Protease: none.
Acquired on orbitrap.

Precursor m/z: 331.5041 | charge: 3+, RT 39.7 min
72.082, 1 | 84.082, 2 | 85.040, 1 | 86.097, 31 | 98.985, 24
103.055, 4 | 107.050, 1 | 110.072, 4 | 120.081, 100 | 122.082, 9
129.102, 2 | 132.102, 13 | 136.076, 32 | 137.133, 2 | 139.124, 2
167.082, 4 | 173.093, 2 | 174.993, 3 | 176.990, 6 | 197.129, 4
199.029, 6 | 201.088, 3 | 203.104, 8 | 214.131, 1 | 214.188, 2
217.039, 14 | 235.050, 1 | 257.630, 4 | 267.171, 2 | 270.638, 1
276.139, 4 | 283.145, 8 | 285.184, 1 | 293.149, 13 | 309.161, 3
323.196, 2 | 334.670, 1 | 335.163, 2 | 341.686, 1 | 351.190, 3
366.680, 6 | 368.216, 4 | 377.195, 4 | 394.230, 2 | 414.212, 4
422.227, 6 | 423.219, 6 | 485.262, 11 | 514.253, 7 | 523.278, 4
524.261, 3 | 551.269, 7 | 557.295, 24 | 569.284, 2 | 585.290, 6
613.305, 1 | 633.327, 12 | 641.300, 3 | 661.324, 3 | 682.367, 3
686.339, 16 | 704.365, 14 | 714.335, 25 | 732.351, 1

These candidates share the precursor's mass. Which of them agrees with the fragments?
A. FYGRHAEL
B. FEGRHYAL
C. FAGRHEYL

The answer is A. Matched b and y ions: 8 for A, 2 for B and 4 for C.

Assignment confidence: 99%
Peak labels: Imm-L/I at 86.097; Imm-H at 110.072; Imm-F at 120.081; y1 at 132.102; Imm-Y at 136.076; int. AE-CO at 173.093; int. AE at 201.088; int. GR at 214.131; a2 at 283.145; y6²⁺ at 341.686; int. GRH at 351.190; b6²⁺ at 366.680; int. YGR at 377.195; y7-H2O²⁺ at 414.212; int. GRHA at 422.227; y7²⁺ at 423.219; int. YGRH at 514.253; b4 at 524.261; a5 at 633.327; b5 at 661.324; y6 at 682.367; a6 at 704.365; b6 at 732.351